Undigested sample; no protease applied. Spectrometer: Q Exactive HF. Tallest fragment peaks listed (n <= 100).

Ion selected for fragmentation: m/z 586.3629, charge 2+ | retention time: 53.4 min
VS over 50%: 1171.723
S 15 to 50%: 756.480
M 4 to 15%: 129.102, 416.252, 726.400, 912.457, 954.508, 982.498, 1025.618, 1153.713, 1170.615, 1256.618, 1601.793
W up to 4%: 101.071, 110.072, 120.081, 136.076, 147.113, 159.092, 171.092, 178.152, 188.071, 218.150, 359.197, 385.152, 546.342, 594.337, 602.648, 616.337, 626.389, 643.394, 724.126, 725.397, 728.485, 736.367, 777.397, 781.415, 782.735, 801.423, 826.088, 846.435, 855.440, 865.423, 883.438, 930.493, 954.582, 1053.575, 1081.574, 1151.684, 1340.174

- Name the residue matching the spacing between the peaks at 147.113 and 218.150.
  The interval measures 71.037 and matches alanine (A), residue mass 71.037.

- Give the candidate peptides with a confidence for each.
  RIYIPLPTAK [0.99]

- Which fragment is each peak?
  [(1171.72, "precursor"), (756.48, "b6"), (129.10, "y1-H2O"), (416.25, "y4"), (1025.62, "b9"), (954.58, "b8"), (136.08, "Y immonium"), (728.49, "a6"), (546.34, "b4"), (218.15, "y2"), (643.39, "b5"), (626.39, "y6"), (147.11, "y1")]

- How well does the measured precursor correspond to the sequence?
  m/z (calc) = 586.3635; error = -1.1 ppm.

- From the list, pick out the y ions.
  y1, y2, y4 and y6.

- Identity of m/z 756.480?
  The peak at m/z 756.480 is assigned to b6, which represents the first 6 residues (RIYIPL), charge 1+.